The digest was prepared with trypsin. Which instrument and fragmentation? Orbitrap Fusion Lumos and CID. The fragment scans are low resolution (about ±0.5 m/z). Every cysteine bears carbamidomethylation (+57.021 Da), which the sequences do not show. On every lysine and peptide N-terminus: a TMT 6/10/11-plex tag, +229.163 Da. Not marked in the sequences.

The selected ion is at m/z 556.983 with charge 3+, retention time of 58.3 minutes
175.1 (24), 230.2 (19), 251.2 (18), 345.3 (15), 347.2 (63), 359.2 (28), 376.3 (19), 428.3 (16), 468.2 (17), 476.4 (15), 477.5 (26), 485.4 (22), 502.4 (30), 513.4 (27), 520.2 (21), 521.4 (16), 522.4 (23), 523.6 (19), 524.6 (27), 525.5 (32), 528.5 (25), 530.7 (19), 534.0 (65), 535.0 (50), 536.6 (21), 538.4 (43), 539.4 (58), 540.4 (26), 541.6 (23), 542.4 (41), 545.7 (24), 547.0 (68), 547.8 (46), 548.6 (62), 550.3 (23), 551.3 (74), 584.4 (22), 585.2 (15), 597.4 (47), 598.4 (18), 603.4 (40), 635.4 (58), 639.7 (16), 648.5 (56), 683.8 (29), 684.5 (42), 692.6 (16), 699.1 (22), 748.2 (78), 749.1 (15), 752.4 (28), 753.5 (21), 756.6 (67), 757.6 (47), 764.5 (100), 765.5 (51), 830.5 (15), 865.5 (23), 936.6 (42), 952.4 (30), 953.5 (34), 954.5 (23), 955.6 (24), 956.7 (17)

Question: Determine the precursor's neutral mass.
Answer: From (m/z − 1.00728) × 3 we get 1667.927 Da.

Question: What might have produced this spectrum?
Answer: DRLPQNLTQAQR - 0.99

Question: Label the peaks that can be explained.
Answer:
b11++: 748.2
p-H2O+++: 551.3
b7++: 534.0
b9++: 648.5
y5: 603.4
b6: 953.5
y4: 502.4
b6++: 477.5
y9++: 528.5
y1: 175.1
b6 iso1: 954.5
b8++: 584.4
y4-NH3: 485.4
b2++: 251.2
b9-H2O++: 639.7
y7: 830.5
b1: 345.3

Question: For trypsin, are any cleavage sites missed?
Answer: Number missed: 1, directly after R2.

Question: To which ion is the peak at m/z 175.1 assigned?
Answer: The ion observed at m/z 175.1 is y1. It represents the last residue (R), charge 1+.

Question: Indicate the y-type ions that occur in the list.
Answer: y1, y4, y5, y7 and y9.